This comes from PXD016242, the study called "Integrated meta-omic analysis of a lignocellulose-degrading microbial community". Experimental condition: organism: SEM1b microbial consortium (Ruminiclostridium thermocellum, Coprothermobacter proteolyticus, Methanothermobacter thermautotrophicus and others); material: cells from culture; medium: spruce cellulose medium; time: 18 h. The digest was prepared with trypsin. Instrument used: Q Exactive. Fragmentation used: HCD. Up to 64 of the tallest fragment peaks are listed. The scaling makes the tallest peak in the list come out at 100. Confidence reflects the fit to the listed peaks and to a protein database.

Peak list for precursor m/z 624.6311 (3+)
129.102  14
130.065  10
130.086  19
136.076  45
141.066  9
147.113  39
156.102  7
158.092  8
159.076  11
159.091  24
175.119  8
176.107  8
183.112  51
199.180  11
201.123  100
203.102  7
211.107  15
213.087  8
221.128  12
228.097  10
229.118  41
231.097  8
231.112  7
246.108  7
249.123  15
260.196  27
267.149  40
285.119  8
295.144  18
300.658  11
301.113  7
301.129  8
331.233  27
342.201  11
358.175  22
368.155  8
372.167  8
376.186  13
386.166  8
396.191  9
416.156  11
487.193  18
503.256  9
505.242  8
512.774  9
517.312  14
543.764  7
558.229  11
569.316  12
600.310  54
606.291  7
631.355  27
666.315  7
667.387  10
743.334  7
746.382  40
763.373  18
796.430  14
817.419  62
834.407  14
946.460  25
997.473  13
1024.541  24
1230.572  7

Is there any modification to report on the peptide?
None.

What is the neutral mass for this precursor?
From (m/z − 1.00728) × 3 we get 1870.871 Da.

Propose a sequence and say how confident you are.
  EVFFTGSGTEADNWAIK - 0.99

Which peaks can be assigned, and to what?
201.123 a2
817.419 y7
229.118 b2
267.149 int FF-CO
746.382 y6
147.113 y1
331.233 y3
260.196 y2
631.355 y5
946.460 y8
159.091 Imm-W
358.175 b3-H2O
130.086 y1-NH3
487.193 int ADNW
295.144 int FF
211.107 b2-H2O
249.123 int FT
517.312 y4
129.102 y1-H2O
376.186 b3
221.128 int FT-CO
159.076 int TG
416.156 int DNW
228.097 int TGS-H2O
396.191 int FFT
141.066 int TG-H2O
301.129 int NW
372.167 int NWA
505.242 b4-H2O
213.087 int TE-H2O
231.097 int TE
666.315 y13-H2O^2+
606.291 b5-H2O
301.113 int ADN
203.102 int TE-CO
543.764 y10-H2O^2+
1230.572 y12-H2O
231.112 int FT-H2O
246.108 int TGS

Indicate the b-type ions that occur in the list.
b2 and b3.

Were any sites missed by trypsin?
No missed sites.